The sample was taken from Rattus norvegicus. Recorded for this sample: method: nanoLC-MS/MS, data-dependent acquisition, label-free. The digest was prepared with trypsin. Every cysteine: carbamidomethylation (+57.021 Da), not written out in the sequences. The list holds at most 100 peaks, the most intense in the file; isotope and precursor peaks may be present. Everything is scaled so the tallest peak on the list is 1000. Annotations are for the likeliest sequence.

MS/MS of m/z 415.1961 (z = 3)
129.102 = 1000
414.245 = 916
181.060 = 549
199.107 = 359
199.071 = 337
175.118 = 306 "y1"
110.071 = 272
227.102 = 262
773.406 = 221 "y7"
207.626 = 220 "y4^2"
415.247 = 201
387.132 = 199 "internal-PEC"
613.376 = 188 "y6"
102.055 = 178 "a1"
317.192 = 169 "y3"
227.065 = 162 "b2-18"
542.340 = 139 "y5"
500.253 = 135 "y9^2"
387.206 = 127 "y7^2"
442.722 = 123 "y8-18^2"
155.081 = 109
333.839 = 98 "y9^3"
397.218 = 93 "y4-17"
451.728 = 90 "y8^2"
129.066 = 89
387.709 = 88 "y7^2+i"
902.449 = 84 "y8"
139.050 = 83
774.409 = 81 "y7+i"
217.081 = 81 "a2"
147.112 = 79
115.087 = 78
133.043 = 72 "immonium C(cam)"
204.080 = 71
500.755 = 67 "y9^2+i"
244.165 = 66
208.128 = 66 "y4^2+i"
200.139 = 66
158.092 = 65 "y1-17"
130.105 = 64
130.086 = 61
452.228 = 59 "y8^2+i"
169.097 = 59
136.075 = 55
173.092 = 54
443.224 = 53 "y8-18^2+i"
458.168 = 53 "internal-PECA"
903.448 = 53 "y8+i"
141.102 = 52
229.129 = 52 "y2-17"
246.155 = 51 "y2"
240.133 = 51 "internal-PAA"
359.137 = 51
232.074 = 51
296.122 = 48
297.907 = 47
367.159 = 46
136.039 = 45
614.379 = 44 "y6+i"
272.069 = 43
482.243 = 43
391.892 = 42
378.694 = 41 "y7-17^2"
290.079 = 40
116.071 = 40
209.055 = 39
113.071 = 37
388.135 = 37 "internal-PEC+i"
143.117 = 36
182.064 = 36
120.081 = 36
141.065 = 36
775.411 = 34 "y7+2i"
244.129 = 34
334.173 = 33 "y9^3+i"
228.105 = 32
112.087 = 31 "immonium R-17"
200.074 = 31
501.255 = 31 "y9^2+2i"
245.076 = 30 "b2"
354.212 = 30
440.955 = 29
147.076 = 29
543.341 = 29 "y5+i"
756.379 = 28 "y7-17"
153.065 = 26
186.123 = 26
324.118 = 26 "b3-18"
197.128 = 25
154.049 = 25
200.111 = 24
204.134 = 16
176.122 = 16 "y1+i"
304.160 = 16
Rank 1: EDPECAKPAAR
Probability correct: 0.99
Mass error: +0.1 ppm | Intensity explained: 39% | Cleavages seen: 9 of 10 | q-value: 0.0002 | Protein match: Complement C3 (C3, P01026) | Organism: Rattus norvegicus | Precursor neutral mass: 1242.566 Da